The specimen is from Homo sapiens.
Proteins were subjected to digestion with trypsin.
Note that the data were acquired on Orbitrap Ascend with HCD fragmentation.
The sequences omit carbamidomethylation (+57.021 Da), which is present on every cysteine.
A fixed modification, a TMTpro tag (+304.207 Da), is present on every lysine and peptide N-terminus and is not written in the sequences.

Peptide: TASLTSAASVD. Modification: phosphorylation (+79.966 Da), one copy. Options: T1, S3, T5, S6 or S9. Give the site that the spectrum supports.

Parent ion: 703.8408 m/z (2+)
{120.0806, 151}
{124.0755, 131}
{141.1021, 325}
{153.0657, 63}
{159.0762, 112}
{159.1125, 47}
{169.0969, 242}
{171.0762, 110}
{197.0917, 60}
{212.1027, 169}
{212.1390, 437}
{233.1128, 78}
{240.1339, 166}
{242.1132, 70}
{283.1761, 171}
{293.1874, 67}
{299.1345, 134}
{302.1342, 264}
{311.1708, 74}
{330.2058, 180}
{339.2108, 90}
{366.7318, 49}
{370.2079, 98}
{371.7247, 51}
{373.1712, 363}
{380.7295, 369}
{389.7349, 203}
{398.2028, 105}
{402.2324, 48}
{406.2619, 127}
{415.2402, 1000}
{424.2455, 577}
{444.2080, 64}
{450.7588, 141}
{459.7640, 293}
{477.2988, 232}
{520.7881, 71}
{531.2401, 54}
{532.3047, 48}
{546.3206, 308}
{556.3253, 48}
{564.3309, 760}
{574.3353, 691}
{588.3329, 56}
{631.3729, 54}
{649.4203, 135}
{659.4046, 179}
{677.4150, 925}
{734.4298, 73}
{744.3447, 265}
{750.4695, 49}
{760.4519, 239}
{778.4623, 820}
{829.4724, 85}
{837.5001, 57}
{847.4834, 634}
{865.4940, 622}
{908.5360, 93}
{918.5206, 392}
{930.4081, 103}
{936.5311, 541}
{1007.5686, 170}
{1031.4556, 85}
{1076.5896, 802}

Modified at S9: TASLTSAAS(ph)VD. For b6 at 865.4940, b7 at 936.5311 and b8 at 1007.5686, S9 gives a match and placement on S6 gives none. b5 at 778.4623, b6 at 865.4940 and b7 at 936.5311: consistent with S9, not with T5. b3 at 564.3309, b4 at 677.4150 and b5 at 778.4623 will fit S9 but will not fit S3.

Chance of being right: 0.99
Explained peaks:
m/z 233.1128: y2
m/z 406.2619: b1
m/z 477.2988: b2
m/z 564.3309: b3
m/z 677.4150: b4
m/z 778.4623: b5
m/z 865.4940: b6
m/z 936.5311: b7
m/z 1007.5686: b8
m/z 302.1342: y3-98
m/z 373.1712: y4-98
m/z 444.2080: y5-98
m/z 531.2401: y6-98
m/z 546.3206: b3-18
m/z 659.4046: b4-18
m/z 760.4519: b5-18
m/z 847.4834: b6-18
m/z 918.5206: b7-18
m/z 1076.5896: b9-98
m/z 649.4203: a4
m/z 750.4695: a5
m/z 837.5001: a6
m/z 908.5360: a7
m/z 159.0762: AS internal